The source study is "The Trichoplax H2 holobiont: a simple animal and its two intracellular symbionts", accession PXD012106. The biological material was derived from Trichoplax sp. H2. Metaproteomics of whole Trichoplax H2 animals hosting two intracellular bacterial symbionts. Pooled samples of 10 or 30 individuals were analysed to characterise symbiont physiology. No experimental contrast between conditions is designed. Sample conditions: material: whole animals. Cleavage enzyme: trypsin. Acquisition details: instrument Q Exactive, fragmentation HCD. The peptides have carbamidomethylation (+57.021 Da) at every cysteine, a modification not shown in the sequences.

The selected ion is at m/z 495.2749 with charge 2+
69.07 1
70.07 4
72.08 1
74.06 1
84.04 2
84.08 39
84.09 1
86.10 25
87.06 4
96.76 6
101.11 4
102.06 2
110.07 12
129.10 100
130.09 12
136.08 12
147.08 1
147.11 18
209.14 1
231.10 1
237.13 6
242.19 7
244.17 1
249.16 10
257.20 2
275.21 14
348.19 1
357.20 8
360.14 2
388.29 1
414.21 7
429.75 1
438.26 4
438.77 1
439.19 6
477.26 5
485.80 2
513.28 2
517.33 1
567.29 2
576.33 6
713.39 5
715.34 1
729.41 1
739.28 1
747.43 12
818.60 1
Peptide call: LYHVSDKK
Confidence: 50%
Other possibilities: LHYVSDKK (25%)
Measured neutral mass: 988.535 Da
Fragment annotation for the first candidate: y(1) (147.11), y(2) (275.21), y(4) (477.26), y(5) (576.33), y(6) (713.39), y(6) 2+ (357.20), b(3) (414.21), b(4) (513.28), b(6) (715.34), y(1)-H2O (129.10), y(1)-NH3 (130.09), y(2)-H2O (257.20), y(6)-H2O 2+ (348.19), a(2) (249.16), internal HVSD (439.19), imm. V (72.08), imm. K-NH3 (84.08), imm. L/I (86.10), imm. K (101.11), imm. H (110.07), imm. Y (136.08)